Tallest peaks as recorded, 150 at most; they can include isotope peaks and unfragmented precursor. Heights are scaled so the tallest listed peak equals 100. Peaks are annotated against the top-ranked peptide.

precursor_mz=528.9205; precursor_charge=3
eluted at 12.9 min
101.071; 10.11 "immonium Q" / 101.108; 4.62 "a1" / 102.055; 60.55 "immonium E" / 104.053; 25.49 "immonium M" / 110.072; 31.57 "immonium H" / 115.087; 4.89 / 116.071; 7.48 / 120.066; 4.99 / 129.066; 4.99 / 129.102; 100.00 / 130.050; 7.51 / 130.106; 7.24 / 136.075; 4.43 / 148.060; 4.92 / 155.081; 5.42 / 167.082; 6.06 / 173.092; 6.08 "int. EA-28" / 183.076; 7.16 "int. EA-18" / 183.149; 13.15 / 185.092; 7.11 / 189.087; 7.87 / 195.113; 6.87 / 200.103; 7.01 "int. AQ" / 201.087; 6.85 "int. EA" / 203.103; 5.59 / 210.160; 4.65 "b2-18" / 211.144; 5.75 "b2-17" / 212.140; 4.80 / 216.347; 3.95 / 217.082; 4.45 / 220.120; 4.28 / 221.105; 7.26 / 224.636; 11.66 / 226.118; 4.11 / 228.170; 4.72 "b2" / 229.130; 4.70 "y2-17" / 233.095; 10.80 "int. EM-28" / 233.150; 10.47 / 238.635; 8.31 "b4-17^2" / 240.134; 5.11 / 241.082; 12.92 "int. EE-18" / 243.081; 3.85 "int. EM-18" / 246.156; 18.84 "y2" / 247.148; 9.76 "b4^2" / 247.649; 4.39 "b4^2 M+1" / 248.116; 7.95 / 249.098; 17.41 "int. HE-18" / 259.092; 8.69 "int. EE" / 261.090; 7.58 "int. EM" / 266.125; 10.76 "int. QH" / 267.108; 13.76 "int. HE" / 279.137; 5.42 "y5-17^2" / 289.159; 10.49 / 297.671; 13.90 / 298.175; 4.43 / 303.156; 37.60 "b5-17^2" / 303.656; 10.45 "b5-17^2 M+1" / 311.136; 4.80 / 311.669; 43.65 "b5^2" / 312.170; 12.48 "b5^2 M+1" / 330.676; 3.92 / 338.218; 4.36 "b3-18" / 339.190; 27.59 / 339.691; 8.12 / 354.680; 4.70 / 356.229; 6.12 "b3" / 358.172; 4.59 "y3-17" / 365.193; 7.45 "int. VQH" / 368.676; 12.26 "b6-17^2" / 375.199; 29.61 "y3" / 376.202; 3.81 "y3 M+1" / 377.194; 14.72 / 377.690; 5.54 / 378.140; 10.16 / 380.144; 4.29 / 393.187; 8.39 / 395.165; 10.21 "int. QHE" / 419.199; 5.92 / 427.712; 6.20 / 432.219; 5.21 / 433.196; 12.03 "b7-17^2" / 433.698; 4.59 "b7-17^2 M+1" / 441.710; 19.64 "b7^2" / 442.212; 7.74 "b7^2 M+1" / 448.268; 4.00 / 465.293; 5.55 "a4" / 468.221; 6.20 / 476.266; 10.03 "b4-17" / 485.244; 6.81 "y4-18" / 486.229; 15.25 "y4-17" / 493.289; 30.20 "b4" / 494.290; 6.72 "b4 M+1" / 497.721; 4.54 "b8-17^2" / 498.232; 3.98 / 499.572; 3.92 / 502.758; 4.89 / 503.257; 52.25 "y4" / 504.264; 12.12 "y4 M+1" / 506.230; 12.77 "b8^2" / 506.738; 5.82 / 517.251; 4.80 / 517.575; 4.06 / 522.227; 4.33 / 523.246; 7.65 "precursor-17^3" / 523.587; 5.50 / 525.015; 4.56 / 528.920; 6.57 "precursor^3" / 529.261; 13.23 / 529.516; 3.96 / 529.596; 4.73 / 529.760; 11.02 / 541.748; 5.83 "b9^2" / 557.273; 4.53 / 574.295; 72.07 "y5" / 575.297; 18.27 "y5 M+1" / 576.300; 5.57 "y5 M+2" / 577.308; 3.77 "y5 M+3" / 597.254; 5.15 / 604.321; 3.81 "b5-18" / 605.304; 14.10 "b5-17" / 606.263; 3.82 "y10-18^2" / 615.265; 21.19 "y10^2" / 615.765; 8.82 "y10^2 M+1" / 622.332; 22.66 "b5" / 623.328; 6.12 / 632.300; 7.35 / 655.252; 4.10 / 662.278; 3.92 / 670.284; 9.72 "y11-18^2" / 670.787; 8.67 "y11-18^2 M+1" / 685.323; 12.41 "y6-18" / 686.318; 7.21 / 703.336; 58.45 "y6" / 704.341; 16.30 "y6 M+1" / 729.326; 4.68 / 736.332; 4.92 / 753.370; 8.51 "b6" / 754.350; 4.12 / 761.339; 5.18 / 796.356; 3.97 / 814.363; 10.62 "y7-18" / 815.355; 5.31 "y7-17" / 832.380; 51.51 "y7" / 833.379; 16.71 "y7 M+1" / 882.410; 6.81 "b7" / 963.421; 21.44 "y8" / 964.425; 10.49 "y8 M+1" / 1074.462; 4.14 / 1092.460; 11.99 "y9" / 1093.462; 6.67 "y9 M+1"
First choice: KVQHEMEEAQERA - 0.99
PTMs: none | Chemical formula: C64H105N21O24S | Bond coverage: 10 of 12 | Neutral mass: 1583.740 Da | Stretches of unproven order: K1-V2, R12-A13

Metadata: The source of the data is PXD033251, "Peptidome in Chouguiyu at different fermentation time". Source organism: Siniperca chuatsi. Recorded for this sample: material: fermented fish (Chouguiyu); treatment: spontaneous fermentation; time: 8 days fermentation; extract: peptide extract (0.01 M HCl, ethanol deproteinised). No digest: the peptides were measured without adding a protease. MS instrument: Q Exactive HF | fragmentation: HCD.